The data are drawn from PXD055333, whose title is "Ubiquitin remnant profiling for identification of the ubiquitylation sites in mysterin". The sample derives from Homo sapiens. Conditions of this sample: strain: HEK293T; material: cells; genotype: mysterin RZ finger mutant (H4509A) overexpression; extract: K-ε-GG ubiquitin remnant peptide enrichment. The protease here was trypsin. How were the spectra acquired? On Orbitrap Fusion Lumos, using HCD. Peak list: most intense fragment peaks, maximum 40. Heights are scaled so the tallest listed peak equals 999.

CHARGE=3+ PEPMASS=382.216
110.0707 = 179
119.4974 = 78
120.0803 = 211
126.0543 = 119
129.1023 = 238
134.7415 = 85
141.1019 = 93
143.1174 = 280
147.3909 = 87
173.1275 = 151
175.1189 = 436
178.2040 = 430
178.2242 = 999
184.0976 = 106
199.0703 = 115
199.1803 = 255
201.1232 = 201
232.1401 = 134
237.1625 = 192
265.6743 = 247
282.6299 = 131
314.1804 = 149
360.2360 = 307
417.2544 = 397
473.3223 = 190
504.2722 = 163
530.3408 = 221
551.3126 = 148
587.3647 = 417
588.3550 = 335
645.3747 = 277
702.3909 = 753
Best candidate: ESLIDGIK[GG]R (prob. 0.75); else ESILDGLK[GG]R (prob. 0.25)
Precursor neutral mass: 1143.626 Da
Ion assignments, assuming the first: 175.12: y1; 199.07: b2-H2O; 265.67: y3++; 417.25: y2; 530.34: y3; 587.36: y4; 702.39: y5